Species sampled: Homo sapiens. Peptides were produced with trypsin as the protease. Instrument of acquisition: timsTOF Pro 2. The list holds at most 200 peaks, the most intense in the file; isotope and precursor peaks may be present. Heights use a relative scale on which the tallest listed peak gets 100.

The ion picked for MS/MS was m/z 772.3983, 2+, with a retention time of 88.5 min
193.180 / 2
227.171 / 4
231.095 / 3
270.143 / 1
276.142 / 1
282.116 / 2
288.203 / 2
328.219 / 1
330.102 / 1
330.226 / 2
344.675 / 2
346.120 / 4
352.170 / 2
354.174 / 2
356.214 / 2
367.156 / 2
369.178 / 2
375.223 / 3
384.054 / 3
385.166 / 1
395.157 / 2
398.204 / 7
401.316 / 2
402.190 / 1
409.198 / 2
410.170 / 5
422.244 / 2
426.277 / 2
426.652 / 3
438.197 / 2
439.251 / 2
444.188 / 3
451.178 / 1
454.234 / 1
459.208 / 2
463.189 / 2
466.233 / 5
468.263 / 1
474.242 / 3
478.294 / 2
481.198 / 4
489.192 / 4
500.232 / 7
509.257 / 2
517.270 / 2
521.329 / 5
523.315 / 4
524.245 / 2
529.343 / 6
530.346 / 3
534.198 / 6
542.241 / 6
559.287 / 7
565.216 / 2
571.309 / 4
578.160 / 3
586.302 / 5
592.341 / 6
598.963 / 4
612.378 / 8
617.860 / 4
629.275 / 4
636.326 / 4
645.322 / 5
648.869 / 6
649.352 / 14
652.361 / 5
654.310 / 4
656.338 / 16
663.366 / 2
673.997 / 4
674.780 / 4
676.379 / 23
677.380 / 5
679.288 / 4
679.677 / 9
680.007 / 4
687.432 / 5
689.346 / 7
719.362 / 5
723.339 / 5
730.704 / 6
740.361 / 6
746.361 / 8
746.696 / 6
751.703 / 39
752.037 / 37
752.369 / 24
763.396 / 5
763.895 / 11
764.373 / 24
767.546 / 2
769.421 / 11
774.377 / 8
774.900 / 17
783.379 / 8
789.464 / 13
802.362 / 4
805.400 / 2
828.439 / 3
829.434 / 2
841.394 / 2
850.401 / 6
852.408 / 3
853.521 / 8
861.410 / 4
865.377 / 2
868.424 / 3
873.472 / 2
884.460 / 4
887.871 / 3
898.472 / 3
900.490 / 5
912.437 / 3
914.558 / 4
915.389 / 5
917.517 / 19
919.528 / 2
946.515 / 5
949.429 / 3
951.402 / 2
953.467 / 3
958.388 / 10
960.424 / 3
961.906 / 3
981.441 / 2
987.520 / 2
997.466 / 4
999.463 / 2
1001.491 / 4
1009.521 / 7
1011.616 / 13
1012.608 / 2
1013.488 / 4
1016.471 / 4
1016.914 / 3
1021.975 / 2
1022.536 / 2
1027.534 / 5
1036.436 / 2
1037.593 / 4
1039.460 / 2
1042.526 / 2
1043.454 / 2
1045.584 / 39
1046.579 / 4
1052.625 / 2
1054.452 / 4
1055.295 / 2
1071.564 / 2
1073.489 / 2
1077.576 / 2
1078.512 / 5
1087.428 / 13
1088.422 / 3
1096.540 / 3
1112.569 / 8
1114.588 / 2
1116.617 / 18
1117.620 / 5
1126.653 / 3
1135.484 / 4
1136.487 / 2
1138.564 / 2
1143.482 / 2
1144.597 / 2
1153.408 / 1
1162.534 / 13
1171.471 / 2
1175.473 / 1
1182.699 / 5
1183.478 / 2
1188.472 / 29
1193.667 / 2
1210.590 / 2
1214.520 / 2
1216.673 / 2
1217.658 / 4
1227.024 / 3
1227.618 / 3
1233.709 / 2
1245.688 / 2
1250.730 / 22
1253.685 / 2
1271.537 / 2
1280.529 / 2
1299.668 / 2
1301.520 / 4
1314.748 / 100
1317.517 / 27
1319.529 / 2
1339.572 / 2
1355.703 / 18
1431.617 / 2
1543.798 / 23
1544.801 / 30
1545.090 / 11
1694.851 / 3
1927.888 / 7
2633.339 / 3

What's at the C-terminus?
Arginine, written R.

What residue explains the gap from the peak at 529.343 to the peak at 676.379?
Subtraction gives 147.036, which matches the residue mass of methionine (M) with oxidation (147.035).

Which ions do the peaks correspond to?
288.20 -> y2 +LR; 529.34 -> y4 +QL; 676.38 -> y5 +M(ox); 789.46 -> y6 +I; 917.52 -> y7 +Q; 1045.58 -> y8 +Q; 1116.62 -> y9 +A; 1217.66 -> y10 +T; 868.42 -> b8; 612.38 -> y5-CH4SO; 853.52 -> y7-CH4SO; 900.49 -> y7-NH3; 1052.63 -> y9-CH4SO; 649.35 -> y11-NH3++; 410.17 -> b4-H2O; 481.20 -> b5-H2O; 850.40 -> b8-H2O; 763.40 -> parent-H2O++; 530.35 -> y4 M+1; 677.38 -> y5 M+1; 1046.58 -> y8 M+1; 1117.62 -> y9 M+1

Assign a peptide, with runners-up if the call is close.
- DNPTAQQIM(ox)QLLR	near certain
Another precursor seems to contribute: TDLEM(ox)QIESLNEELAYM(ox)KK, charge 3, m/z 773.03; its peaks: 422.24 -> y3; 459.21 -> b4; 656.34 -> y5; 769.42 -> y6; 898.47 -> y7